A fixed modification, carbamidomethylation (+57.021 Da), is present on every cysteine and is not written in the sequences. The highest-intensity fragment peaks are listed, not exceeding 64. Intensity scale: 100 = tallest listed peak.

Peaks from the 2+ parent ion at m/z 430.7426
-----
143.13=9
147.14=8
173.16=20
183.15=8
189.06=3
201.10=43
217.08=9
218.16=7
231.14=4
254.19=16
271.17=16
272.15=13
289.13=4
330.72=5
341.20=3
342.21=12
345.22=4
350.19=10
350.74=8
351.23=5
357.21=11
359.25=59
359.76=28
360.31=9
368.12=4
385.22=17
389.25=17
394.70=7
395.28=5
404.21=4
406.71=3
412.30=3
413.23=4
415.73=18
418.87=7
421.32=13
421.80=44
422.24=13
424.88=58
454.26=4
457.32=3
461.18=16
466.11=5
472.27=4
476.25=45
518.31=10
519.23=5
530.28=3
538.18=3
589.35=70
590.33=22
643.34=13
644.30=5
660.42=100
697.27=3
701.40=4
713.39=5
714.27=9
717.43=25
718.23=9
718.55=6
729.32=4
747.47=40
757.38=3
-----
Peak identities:
660.42,y7
589.35,y6
476.25,y5
421.80,precursor-H2O(2+)
201.10,b2
747.47,y8
590.33,y6 iso1
173.16,a2
389.25,y4
385.22,b4
254.19,b3-H2O
272.15,b3
643.34,y7-NH3
714.27,b8
147.14,y1
183.15,b2-H2O
644.30,y7-NH3 iso1
330.72,y7(2+)
472.27,b5
454.26,b5-H2O
729.32,y8-H2O
697.27,b8-NH3
Best hit: ISALSGGQK
Certainty: near certain
Chemical formula: C36H65N11O13
Theoretical neutral mass: 859.4763 Da
Intensity explained: 54%
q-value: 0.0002

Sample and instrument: Organism: Prymnesium parvum. Sample conditions: strain: 12B1; material: lyophilized cell pellet; extract: tryptic peptides (urea/SDS lysate). The sample was digested using trypsin. How were the spectra acquired? On Orbitrap Fusion, using CID. Fragment masses are of low resolution, good to about 0.5 m/z.